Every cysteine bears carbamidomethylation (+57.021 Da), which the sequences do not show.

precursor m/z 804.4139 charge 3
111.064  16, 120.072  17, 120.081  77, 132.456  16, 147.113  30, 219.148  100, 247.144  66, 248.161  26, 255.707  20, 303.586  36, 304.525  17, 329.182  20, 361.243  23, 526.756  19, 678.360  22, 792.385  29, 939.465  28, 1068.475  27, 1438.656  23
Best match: FVITNINGVIANSEFNGMELTK (good)
Mods: none
Elemental formula: C107H171N27O34S
Theoretical neutral mass: 2410.2202 Da
Explained intensity: 69%
Cleavages seen: 7 of 21
Protein match: 40S ribosomal protein S1 (H312_01380, A0A059F1W5)
Residues: 76-97
Neutral mass: 2410.220 Da
Marked peaks:
- y_1, 147.113
- y_2, 248.161
- y_3, 361.243
- y_6, 678.360
- y_7, 792.385
- y_8, 939.465
- b_2, 247.144
- a_2, 219.148
- ITN internal, 329.182
- imm. F, 120.081

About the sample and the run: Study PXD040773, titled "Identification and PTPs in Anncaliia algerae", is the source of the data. Source organism: Anncaliia algerae. The protease here was trypsin. The fragmentation method was HCD, and the measurements were made on Q Exactive HF.